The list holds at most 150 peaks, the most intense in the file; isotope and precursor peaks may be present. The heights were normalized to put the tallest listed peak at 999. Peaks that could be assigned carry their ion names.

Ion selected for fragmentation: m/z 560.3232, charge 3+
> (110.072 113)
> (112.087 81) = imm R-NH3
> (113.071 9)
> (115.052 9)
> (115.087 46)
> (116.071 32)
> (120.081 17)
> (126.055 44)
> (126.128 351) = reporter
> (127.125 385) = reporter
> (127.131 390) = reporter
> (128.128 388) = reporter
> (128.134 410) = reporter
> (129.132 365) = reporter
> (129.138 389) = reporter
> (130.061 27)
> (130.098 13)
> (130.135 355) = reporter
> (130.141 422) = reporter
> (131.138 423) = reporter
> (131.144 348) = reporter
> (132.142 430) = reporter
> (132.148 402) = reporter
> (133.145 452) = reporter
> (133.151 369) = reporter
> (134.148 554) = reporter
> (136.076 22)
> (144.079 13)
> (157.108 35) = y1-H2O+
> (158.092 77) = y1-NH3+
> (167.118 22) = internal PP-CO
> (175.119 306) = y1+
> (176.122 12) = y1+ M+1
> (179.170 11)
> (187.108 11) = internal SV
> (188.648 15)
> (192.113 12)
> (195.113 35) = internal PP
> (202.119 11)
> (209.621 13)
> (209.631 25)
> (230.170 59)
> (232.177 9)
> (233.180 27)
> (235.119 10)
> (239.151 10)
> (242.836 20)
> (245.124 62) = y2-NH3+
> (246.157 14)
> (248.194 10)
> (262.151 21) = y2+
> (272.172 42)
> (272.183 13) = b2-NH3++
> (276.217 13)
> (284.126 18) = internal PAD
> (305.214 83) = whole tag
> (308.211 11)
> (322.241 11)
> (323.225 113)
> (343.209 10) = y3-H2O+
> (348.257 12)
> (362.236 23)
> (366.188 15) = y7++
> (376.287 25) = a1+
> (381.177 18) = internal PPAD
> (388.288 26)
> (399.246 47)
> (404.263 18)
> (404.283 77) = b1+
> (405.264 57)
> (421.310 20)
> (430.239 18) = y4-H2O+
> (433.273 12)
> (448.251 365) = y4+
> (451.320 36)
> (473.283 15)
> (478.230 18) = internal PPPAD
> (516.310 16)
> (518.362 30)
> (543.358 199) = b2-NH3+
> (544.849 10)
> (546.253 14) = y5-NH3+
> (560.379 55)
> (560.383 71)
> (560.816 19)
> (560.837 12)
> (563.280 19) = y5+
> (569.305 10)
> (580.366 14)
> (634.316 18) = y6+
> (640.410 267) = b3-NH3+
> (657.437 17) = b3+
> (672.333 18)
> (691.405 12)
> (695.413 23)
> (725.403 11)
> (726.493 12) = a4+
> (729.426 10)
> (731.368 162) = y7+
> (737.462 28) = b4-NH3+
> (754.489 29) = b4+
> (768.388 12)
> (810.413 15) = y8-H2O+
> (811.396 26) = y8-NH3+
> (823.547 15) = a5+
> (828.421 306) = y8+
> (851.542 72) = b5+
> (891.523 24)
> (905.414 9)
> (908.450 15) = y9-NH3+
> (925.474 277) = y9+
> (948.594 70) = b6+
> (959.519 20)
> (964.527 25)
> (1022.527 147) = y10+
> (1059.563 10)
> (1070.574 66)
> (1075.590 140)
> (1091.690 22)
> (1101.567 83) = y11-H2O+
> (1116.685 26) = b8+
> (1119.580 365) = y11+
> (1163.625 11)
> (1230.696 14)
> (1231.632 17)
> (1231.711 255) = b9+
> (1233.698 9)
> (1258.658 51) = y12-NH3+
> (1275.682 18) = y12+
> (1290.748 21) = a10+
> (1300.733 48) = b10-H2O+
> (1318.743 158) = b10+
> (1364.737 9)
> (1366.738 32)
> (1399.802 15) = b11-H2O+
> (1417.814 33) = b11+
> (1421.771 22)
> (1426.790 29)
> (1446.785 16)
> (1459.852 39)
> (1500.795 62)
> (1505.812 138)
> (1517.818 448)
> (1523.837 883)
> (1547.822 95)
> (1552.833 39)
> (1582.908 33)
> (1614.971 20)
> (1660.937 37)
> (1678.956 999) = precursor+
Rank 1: [+304.2071]-VRPPPPPADSVSR
Conf.: high
Runners-up: n/a
Precursor mass error: -0.5 ppm
Cleavages seen: 12 of 12
Taxon: Python bivittatus
Precursor neutral mass: 1677.948 Da
Stretches of unproven order: none

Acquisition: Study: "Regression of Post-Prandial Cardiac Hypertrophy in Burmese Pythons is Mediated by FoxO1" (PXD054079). The sample was sourced from Python bivittatus. Protein digestion was performed with trypsin. Acquisition was done on Q Exactive HF-X. Fragments with a clear isotope pattern were recalculated as singly charged ions.